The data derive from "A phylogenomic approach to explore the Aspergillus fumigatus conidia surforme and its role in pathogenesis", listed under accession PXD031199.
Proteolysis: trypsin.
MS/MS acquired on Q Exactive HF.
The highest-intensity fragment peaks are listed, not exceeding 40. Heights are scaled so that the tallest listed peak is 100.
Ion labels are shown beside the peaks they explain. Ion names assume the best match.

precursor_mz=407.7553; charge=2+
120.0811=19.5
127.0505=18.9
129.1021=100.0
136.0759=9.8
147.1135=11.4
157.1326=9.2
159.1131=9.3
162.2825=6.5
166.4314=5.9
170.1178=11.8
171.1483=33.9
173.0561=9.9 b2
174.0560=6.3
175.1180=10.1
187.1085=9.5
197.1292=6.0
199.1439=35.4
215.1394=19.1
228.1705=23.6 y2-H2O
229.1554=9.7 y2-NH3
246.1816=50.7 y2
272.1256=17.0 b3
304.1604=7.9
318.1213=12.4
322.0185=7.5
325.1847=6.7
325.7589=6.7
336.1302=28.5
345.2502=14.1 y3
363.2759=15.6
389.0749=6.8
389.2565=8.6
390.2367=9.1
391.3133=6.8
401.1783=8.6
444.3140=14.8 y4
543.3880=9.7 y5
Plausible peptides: {"GDVVVVKV": "99%"}
Modifications: none | Formula: C37H67N9O11 | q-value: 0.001 | Measured neutral mass: 813.496 Da | Termini: one end was not made by the enzyme | Residues the ladder does not order: G1-D2, K7-V8